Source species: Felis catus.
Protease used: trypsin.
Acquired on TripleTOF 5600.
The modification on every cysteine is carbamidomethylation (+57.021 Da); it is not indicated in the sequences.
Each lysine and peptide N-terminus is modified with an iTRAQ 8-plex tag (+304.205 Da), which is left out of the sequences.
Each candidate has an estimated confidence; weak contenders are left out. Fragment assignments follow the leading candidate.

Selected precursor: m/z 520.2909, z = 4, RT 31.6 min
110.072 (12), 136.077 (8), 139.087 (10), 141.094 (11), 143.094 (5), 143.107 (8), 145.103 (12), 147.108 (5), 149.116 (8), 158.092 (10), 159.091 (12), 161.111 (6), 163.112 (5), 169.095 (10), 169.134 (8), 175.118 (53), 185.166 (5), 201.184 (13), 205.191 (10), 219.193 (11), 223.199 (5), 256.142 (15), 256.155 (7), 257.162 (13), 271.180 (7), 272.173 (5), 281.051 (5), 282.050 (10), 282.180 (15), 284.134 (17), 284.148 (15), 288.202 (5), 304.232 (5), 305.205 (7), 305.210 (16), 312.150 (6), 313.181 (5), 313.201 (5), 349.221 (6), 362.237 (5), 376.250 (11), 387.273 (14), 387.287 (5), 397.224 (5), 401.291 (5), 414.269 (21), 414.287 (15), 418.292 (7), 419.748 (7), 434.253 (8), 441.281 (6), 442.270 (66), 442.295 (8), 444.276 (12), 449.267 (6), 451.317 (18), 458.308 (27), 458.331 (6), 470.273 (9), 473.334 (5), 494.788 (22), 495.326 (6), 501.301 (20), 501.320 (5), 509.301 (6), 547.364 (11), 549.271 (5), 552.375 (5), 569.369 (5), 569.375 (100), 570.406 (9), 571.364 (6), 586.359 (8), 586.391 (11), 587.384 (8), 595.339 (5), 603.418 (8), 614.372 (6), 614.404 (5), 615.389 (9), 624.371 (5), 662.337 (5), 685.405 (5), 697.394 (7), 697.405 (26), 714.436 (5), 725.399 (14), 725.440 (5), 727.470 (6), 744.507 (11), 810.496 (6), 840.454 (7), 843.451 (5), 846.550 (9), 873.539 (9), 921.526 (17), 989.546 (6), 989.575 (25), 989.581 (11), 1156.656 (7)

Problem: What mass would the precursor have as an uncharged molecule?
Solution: In daltons, 2077.134, from (m/z − 1.00728) × 4.

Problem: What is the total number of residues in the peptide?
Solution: 15 residues long.

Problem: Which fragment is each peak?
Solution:
110.072  imm. H
158.092  y1-NH3
159.091  imm. W
175.118  y1
257.162  y2-NH3
305.210  whole tag
387.273  y3
397.224  PWI internal
414.269  a1
419.748  b4^2
441.281  y4-NH3
442.270  b1
458.308  y4
470.273  b5^2
586.359  y5
697.394  y6-NH3
697.405  a3
714.436  y6
725.399  b3
921.526  b5-H2O

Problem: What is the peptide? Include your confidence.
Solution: HPWITPVDNQQALVR
Estimated probability: 0.99
Probable co-eluting peptide: RGLIEDPALIR/3 at m/z 519.65, with y2 288.202, y5 569.375, b4 744.507, b5 873.539, b8 1156.656